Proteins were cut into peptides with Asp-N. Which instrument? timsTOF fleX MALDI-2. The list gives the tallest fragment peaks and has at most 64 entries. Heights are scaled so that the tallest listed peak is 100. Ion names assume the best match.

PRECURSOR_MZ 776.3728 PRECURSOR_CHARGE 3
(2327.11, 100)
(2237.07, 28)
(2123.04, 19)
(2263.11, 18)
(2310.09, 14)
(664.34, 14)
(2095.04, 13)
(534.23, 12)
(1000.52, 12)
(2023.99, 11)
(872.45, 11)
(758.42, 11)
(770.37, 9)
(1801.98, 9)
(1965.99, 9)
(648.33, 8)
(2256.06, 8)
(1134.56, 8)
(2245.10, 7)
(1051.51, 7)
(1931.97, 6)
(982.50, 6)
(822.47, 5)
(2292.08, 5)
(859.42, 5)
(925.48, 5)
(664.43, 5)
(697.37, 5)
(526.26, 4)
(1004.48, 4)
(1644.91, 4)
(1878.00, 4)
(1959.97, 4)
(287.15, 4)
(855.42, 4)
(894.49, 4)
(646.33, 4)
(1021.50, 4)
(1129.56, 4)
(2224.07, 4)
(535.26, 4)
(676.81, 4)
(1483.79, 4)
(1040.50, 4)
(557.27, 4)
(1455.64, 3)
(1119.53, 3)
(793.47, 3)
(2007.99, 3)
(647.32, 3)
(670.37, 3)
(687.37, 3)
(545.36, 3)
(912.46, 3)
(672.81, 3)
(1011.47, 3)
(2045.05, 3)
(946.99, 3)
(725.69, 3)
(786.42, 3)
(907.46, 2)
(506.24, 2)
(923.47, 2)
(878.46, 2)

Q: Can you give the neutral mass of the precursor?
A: The value is 2326.097 Da, the product of (m/z − 1.00728) and 3.

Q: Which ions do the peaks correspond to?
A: y7 at 758.42, y8 +N at 872.45, y9 +Q at 1000.52, y10 +E at 1129.56, b4 at 534.23, b5 +I at 647.32, b8 +KFE at 1051.51, b8(2+) at 526.26, b11 +M[Oxidation]EQ at 1455.64, b16 at 2023.99, b17 +V at 2123.04, b18(2+) +D at 1119.53, y8-NH3 at 855.42, y9-H2O at 982.50, y16-H2O at 1931.97, y17-NH3(2+) at 1040.50, b9-CH4SO at 1134.56, b16-CH4SO at 1959.97, a4 at 506.24, a17 at 2095.04, p-H2O(3+) at 770.37, p at 2327.11, int(FRIK) at 545.36

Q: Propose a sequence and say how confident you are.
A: DDFRIKFEM[Oxidation]EQNLRQGVDA
ID confidence: secure
Lower-ranked matches: nothing close

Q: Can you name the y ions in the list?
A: y7, y8, y9 and y10.